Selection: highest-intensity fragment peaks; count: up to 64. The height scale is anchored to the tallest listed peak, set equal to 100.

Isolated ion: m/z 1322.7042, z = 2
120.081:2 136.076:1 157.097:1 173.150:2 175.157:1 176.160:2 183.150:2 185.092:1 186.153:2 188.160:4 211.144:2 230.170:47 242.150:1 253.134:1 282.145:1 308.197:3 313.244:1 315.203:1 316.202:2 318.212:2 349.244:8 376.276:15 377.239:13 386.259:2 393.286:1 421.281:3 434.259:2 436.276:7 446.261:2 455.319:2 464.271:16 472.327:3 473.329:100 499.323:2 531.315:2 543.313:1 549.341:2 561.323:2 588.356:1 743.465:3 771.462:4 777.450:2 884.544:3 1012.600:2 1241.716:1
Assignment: (+229.16)-FSPPILQLDEVDFYYDPK(+229.16)
Est. probability: 99%
Modified residues: a TMT 6/10/11-plex tag on the N-terminus and a TMT 6/10/11-plex tag on K18
Formula: C121[13C]8H188N22[15N]2O35
Cleavages seen: 9 of 17
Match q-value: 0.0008
Source protein: ATP-binding cassette sub-family F member 3 (Abcf3, Q8K268)
Residues whose order the peaks leave open: P4-I5, L8-Y15
Fragment annotation: 473.33 y2, 230.17 intact tag, 464.27 b2, 376.28 y1, 377.24 b1, 349.24 a1, 436.28 a2, 771.46 b5, 743.47 a5, 421.28 internal-PPIL, 308.20 internal-PPI, 884.54 b6, 446.26 b2-H2O, 183.15 internal-PI-CO, 549.34 internal-PPILQ, 120.08 imm(F), 455.32 y2-H2O, 1012.60 b7, 211.14 internal-PI, 561.32 b3, 242.15 internal-LQ, 282.15 internal-SPP, 157.10 internal-SP-CO, 136.08 imm(Y), 543.31 b3-H2O, 588.36 y3, 185.09 internal-SP

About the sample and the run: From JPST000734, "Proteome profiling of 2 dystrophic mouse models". Source species: Mus musculus. Sample details: strain: C57BL/6 background; material: tibialis anterior muscle; health: mixed: healthy and Duchenne muscular dystrophy models; multiplexed genotypes: wild type, mdx, mdx52 (3 mice each); fraction: IEF fraction 14. Enzymatic digestion was performed using trypsin. Mass spectrometer Q Exactive, fragmentation HCD.